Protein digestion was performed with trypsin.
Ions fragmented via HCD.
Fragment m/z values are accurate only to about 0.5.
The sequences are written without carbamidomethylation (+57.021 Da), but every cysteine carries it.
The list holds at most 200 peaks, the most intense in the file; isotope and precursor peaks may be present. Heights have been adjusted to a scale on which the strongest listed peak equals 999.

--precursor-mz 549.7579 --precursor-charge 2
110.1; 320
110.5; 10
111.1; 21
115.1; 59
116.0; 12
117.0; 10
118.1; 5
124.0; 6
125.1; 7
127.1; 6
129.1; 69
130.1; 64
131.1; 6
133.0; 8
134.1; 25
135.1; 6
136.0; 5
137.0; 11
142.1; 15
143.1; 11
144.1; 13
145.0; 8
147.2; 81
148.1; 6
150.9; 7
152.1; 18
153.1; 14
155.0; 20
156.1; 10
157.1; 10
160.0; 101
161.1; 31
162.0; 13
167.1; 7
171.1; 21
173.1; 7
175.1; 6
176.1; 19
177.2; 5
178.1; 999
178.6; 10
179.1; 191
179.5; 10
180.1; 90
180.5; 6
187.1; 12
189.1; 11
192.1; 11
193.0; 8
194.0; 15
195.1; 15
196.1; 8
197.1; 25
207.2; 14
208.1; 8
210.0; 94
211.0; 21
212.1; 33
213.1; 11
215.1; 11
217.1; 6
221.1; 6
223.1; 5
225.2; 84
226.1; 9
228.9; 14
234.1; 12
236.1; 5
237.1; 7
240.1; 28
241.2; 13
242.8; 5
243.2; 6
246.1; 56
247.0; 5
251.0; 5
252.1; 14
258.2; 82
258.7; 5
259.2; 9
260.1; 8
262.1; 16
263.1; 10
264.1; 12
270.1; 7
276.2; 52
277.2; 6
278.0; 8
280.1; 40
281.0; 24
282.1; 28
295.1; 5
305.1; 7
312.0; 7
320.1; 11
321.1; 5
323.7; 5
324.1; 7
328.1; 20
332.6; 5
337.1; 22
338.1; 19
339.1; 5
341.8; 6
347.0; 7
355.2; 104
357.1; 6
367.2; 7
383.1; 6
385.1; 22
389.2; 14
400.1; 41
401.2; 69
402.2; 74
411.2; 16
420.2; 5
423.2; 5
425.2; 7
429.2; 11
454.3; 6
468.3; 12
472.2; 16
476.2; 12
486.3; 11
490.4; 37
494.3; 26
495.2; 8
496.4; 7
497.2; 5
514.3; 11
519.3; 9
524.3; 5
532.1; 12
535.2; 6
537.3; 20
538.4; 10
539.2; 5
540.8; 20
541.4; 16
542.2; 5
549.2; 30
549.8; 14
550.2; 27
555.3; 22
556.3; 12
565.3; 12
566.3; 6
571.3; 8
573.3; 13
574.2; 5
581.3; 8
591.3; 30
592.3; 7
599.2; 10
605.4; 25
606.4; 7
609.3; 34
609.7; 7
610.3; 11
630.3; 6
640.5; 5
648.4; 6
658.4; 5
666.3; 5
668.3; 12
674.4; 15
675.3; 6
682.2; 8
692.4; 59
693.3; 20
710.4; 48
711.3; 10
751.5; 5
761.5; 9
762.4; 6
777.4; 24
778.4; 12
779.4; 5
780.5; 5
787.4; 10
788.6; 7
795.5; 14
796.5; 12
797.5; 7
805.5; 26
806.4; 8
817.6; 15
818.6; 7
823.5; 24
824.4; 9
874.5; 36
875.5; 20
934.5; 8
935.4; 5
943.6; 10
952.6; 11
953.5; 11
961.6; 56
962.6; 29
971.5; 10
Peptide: HSGPDDTIEK [secure, 99%]
Precursor mass error: +2.1 ppm | Share of listed intensity explained: 19% | Cleavages seen: 8 of 9 | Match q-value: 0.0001 | Observed mass: 1097.501 Da
Annotated peaks:
147.2  y1 +K
276.2  y2 +E
490.4  y4 +TI
605.4  y5 +D
874.5  y8 +GPD
961.6  y9 +S
225.2  b2 +HS
282.1  b3 +G
494.3  b5 +PD
609.3  b6 +D
710.4  b7 +T
823.5  b8 +I
129.1  y1-H2O
258.2  y2-H2O
591.3  b6-H2O
692.4  b7-H2O
805.5  b8-H2O
197.1  a2
540.8  precursor-H2O++
495.2  b5 isotope
592.3  b6-H2O isotope
606.4  y5 isotope
693.3  b7-H2O isotope
711.3  b7 isotope
806.4  b8-H2O isotope
824.4  b8 isotope
875.5  y8 isotope
962.6  y9 isotope